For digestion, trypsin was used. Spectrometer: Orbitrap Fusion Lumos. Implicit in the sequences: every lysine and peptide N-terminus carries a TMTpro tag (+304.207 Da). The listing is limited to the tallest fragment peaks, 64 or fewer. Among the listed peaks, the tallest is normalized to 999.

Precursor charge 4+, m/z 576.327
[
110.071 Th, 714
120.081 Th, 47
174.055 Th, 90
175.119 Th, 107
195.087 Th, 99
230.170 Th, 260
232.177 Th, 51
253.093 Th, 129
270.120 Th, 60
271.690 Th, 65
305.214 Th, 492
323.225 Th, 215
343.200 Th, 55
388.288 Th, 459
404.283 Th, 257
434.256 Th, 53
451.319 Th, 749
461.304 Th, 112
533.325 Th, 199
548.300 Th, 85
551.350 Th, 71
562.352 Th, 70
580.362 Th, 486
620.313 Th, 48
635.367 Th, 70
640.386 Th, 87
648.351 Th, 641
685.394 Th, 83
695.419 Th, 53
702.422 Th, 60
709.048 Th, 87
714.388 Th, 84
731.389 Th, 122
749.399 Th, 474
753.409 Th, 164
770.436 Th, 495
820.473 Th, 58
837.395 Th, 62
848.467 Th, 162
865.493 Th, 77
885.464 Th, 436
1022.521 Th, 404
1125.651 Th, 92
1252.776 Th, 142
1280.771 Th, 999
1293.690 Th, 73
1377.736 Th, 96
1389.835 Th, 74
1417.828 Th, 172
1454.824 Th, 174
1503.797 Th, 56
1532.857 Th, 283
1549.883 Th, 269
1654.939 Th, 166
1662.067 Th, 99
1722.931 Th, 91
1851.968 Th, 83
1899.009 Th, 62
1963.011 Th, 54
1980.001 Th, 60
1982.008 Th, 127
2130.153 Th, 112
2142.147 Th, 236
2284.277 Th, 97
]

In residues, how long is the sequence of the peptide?
It has 11 residues.

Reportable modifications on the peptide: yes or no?
Yes (oxidation to kynurenine on W9).

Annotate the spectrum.
y1 +K 451.32
y2 +E 580.36
y3 +W(kyn) 770.44
y4 +D 885.46
y5 +H 1022.52
y6 +K 1454.82
y8 +TV 1654.94
y10 +ED 1899.01
b1 +V 404.28
b2 +E 533.33
b3 +D 648.35
b4 +T 749.40
b5 +V 848.47
b6 +K 1280.77
b7 +H 1417.83
b8 +D 1532.86
b9 +W(kyn) 1722.93
b10 +E 1851.97
y2-H2O 562.35
y3-NH3 753.41
b4-H2O 731.39
a5 820.47
a6 1252.78
a7 1389.84
internal-HD 253.09
internal-KHD 685.39
immonium H 110.07
whole tag 305.21

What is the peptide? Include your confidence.
  VEDTVKHDW(kyn)EK 0.90

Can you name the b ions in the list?
b1, b2, b3, b4, b5, b6, b7, b8, b9 and b10.